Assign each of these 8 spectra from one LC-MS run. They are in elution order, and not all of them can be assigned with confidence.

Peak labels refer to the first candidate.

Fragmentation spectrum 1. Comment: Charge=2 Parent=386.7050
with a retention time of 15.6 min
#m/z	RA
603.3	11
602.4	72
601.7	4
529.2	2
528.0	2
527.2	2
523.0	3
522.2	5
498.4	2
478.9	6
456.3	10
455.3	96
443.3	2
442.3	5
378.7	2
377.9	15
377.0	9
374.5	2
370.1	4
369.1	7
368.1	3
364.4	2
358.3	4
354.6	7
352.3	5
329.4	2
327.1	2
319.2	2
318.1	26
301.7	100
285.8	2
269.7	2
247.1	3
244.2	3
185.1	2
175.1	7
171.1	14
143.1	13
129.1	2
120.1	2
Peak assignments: 244.2 -> y2, 455.3 -> y4, 602.4 -> y5, 301.7 -> y5(2+), 171.1 -> b2, 318.1 -> b3, 529.2 -> b5, 143.1 -> a2, 377.9 -> prec-H2O(2+), 456.3 -> y4 iso1, 603.3 -> y5 iso1
Top hit: GLM[+15.9949]PNPK
P(correct): 0.75
Competing matches: other (prob. 0.25)
Precursor neutral mass: 771.395 Da

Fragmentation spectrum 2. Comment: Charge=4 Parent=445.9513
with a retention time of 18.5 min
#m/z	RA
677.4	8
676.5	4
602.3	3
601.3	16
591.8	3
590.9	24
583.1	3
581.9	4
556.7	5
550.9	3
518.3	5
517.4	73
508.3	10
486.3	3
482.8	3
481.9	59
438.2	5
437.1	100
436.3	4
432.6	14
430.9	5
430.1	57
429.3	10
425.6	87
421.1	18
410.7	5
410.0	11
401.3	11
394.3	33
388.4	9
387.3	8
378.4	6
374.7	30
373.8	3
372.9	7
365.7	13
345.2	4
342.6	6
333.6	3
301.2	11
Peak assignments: nothing assigned
Top hit: unassigned
Precursor neutral mass: 1779.776 Da

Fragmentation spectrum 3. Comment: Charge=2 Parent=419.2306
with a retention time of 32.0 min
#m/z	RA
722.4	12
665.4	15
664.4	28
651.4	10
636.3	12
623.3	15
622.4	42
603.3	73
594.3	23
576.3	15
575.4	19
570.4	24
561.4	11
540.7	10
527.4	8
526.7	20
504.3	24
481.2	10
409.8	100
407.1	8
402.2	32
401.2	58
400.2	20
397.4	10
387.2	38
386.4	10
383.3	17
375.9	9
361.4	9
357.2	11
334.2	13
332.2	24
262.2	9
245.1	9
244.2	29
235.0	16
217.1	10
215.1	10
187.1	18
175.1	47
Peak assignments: 244.2 -> y2, 357.2 -> y3, 504.3 -> y4, 561.4 -> y5, 334.2 -> b3, 481.2 -> b4, 594.3 -> b5, 409.8 -> prec-H2O(2+)
Top hit: IYGM[+15.9949]LPK
P(correct): 0.55
Competing matches: other (prob. 0.45)
Precursor neutral mass: 836.447 Da

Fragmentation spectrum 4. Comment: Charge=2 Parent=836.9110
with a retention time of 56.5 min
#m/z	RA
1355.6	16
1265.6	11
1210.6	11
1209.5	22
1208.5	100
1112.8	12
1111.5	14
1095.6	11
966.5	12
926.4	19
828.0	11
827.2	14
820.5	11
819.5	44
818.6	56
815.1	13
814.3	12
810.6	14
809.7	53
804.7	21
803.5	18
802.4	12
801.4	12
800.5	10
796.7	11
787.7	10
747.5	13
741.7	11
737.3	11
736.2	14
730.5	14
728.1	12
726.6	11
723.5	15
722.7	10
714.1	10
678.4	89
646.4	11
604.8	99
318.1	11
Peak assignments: 926.4 -> y9, 1111.5 -> y11, 1208.5 -> y12, 604.8 -> y12(2+), 1355.6 -> y13, 678.4 -> y13(2+), 728.1 -> y14(2+), 801.4 -> y15(2+), 318.1 -> b3, 747.5 -> b7, 1265.6 -> b12, 730.5 -> b7-NH3, 1209.5 -> y12 iso1
Top hit: AFVFPGQGSQFVGM[+15.9949]GK
P(correct): 0.98
Modifications: oxidation on M14
Elemental formula: C77H113N19O21S
Share of listed intensity explained: 49%
Precursor neutral mass: 1671.807 Da
Stretches of unproven order: G6-Q7, G8-V12, G13-K16

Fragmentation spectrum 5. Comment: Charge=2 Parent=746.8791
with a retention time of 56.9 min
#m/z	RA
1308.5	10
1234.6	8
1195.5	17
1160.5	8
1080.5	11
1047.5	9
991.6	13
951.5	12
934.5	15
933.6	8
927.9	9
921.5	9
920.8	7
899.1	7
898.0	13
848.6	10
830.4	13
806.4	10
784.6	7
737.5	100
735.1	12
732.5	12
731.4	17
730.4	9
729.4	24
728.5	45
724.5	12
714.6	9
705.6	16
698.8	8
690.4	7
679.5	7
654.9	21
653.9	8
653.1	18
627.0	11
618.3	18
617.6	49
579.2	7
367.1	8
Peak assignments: nothing assigned
Top hit: none found
Precursor neutral mass: 1491.744 Da

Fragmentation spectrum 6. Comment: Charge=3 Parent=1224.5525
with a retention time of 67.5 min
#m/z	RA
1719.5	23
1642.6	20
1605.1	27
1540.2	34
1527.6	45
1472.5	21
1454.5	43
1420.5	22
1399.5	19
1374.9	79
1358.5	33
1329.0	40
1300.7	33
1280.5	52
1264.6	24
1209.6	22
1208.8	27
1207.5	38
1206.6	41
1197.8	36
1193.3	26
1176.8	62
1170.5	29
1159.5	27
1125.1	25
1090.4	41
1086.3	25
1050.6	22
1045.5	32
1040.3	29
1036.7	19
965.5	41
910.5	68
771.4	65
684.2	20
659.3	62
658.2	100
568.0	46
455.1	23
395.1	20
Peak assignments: nothing assigned
Top hit: no reliable match
Precursor neutral mass: 3670.636 Da

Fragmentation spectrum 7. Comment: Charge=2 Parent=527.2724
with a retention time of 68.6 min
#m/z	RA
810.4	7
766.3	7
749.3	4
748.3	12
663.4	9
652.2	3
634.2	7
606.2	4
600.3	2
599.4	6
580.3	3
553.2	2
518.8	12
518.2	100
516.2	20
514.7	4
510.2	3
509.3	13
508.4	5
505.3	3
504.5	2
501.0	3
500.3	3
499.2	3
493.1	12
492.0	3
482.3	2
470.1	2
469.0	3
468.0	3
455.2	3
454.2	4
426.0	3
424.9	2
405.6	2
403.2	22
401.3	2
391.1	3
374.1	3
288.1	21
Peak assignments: 288.1 -> y2, 403.2 -> y3, 516.2 -> y4, 663.4 -> y5, 810.4 -> y6, 391.1 -> b3, 766.3 -> b6, 499.2 -> y4-NH3, 374.1 -> b3-NH3, 634.2 -> b5-NH3, 748.3 -> b6-H2O, 518.2 -> prec-H2O(2+)
Top hit: QDFFIDLR
P(correct): 0.85
Competing matches: other (prob. 0.15)
Modifications: none
Elemental formula: C49H72N12O14
Share of listed intensity explained: 65%
Precursor neutral mass: 1052.530 Da
Stretches of unproven order: Q1-D2, L7-R8

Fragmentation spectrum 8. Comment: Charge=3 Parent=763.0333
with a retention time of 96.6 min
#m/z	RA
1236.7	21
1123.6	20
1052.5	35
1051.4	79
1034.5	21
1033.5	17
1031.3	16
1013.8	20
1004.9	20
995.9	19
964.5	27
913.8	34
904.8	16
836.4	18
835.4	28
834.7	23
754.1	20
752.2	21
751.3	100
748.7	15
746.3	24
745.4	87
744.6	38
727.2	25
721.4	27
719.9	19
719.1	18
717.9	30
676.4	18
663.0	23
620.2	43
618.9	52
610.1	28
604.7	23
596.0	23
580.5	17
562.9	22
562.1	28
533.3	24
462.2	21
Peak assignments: 835.4 -> y7, 964.5 -> y8, 913.8 -> y15(2+), 462.2 -> b4, 727.2 -> b12(2+), 717.9 -> b12-H2O(2+), 836.4 -> y7 iso1
Top hit: M[+15.9949]AKDLNRLFSMEDIQM[+15.9949]ANK
P(correct): 0.65
Competing matches: MAKDLNRLFSM[+15.9949]EDIQM[+15.9949]ANK (prob. 0.05); other (prob. 0.30)
Same sequence; the site is what is uncertain.
Precursor neutral mass: 2286.078 Da

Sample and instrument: Cleaved with trypsin. The mass spectrometer used was LTQ Orbitrap Velos, with CID as the fragmentation method. Expect fragment mass errors of up to 0.5 m/z.